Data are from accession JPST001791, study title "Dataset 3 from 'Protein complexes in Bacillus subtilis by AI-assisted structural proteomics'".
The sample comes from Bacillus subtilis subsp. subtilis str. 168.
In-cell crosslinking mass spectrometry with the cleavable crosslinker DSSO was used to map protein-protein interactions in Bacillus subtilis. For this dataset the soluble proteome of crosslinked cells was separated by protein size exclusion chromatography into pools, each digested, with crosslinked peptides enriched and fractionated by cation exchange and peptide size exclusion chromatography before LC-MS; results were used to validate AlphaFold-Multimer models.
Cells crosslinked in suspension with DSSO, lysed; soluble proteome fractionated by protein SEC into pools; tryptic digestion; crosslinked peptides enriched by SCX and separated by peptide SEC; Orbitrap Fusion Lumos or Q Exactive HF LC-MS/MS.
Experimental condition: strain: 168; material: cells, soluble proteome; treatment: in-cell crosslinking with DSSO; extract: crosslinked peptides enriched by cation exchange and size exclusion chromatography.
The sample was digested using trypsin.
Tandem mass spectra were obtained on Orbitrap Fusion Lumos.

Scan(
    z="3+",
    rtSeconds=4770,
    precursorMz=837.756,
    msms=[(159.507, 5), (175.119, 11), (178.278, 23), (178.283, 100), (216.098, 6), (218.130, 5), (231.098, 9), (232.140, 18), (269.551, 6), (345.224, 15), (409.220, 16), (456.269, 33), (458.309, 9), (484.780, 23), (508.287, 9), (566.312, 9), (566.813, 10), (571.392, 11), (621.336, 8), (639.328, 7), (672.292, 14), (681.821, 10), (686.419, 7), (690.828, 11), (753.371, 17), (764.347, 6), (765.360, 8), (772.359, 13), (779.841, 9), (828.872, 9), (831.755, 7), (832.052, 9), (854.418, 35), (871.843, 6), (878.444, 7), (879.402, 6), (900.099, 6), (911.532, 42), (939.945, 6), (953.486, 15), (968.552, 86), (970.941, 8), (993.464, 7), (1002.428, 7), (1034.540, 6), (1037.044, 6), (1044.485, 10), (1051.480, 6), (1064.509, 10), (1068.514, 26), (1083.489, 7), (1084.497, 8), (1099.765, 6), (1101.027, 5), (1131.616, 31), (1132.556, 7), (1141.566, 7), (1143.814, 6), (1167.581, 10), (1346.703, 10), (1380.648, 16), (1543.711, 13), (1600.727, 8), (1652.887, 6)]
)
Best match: MKYDNLLDATSQYGPQDLLLGR (confidence 99%)
Monoisotopic mass: 2510.2475 Da
Explained intensity: 51%
Bond coverage: 14 of 21
From protein: SPbeta prophage-derived pesticidal crystal protein-like YokG (yokG, O32000)
Residues: 1-22
Measured neutral mass: 2510.246 Da
Order not fixed by the main ion series: M1-L6, S11-Q12, P15-Q16
Labelled peaks: 968.552 y9, 911.532 y8, 456.269 y8++, 1131.616 y10, 484.780 y9++, 232.140 y2, 1380.648 b12, 345.224 y3, 772.359 b13++, 1543.711 b13, 571.392 y5, 175.119 y1, 690.828 b12++, 1064.509 b9, 681.821 b12-H2O++, 566.813 y10++ M+1, 1346.703 y12, 458.309 y4, 566.312 y10++, 1600.727 b14, 765.360 b6, 970.941 b17++, 621.336 y11-H2O++, 831.755 parent-H2O+++, 993.464 b8, 878.444 b7, 686.419 y6, 216.098 int. SQ